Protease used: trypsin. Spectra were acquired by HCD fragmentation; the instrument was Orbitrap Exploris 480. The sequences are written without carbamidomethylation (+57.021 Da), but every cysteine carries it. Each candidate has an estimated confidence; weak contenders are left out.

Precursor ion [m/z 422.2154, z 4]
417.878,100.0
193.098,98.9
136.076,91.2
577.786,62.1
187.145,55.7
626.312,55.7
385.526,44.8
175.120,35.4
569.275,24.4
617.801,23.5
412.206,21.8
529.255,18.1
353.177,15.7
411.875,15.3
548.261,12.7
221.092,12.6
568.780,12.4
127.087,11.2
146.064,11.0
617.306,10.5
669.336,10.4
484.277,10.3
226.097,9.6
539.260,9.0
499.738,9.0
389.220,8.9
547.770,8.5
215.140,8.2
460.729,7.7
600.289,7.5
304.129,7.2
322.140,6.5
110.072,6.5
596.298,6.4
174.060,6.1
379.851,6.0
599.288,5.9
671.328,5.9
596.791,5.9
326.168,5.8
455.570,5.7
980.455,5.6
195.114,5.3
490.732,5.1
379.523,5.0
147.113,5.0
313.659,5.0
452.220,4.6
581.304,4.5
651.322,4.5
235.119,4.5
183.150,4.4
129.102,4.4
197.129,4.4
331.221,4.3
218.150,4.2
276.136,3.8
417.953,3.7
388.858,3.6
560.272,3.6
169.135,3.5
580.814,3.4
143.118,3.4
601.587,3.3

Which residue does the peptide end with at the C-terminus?
R = arginine.

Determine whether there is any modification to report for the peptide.
None.

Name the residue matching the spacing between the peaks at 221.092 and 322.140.
The difference is 101.048, which corresponds to threonine (T), residue mass 101.048.

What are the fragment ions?
175.12 (y(1)), 331.22 (y(2)), 460.73 (y(7) 2+), 529.26 (y(8) 2+), 353.18 (y(8) 3+), 577.79 (y(9) 2+), 385.53 (y(9) 3+), 626.31 (y(10) 2+), 417.88 (y(10) 3+), 455.57 (y(11) 3+), 221.09 (b(2)), 322.14 (b(3)), 452.22 (y(7)-NH3 2+), 568.78 (y(9)-H2O 2+), 569.28 (y(9)-NH3 2+), 617.31 (y(10)-H2O 2+), 617.80 (y(10)-NH3 2+), 304.13 (b(3)-H2O), 193.10 (a(2)), 417.95 (precursor-NH3 4+), 187.15 (int. TL-CO), 195.11 (int. PP), 197.13 (int. TL-H2O), 215.14 (int. TL), 235.12 (int. PH), 110.07 (H immonium), 136.08 (Y immonium)

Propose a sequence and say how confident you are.
GYTLPPHCSRGERR, 0.99

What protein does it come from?
Creatine kinase M-type (H9GA84, Anolis carolinensis), residues 70 to 83; the same sequence is also encoded elsewhere (other genes: 1).

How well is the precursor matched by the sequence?
We calculate m/z 422.2127, so the error is +6.4 ppm.

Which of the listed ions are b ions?
b2 and b3.

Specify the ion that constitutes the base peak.
The peak at m/z 417.878 belongs to y(10) 3+, i.e. the last 10 residues (PPHCSRGERR), charge 3+.